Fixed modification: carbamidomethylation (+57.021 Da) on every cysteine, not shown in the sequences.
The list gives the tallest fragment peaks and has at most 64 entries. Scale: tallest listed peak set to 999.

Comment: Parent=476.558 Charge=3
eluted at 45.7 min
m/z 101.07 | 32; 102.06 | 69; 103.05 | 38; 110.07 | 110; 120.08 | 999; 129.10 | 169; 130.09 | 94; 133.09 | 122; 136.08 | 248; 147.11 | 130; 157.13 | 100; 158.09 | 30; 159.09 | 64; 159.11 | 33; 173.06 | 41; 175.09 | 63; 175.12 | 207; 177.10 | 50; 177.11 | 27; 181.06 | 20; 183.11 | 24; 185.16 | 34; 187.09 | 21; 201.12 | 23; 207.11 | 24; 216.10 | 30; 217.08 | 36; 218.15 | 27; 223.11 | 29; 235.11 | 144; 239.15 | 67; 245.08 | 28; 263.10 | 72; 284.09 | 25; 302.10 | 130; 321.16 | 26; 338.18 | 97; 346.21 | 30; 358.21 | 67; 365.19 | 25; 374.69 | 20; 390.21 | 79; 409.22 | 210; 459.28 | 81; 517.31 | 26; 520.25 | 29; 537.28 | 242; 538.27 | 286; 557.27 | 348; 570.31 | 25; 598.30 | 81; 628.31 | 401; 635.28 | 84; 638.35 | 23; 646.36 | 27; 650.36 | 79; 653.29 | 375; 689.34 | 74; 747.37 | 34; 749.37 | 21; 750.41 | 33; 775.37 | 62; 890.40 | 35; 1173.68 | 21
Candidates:
1. VREGDAFDEAYR | secure, 99%
Molecular formula: C61H90N18O22
Monoisotopic mass: 1426.6477 Da
Matched intensity: 65%
Cleavages seen: 7 of 11
Protein: Small ribosomal subunit protein bS21 (rpsU, P56028)
Location: 6-17
Precursor neutral mass: 1426.652 Da
Stretches of unproven order: V1-D5
Ions assigned: 175.12: y1+ | 338.18: y2+ | 409.22: y3+ | 538.27: y4+ | 653.29: y5+ | 557.27: b5+ | 628.31: b6+ | 775.37: b7+ | 890.40: b8+ | 158.09: y1-NH3+ | 321.16: y2-NH3+ | 520.25: y4-H2O+ | 635.28: y5-H2O+ | 239.15: b2-NH3+ | 120.08: b2-NH3++ | 173.06: int. GD | 207.11: int. AY-CO | 217.08: int. DE-CO | 235.11: int. AY | 245.08: int. DE | 263.10: int. FD | 284.09: int. EGD-H2O | 302.10: int. EGD | 102.06: Imm-E | 136.08: Imm-Y

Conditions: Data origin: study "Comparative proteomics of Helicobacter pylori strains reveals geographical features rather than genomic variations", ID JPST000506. The sample: organism: Helicobacter pylori. The proteins were cleaved with trypsin.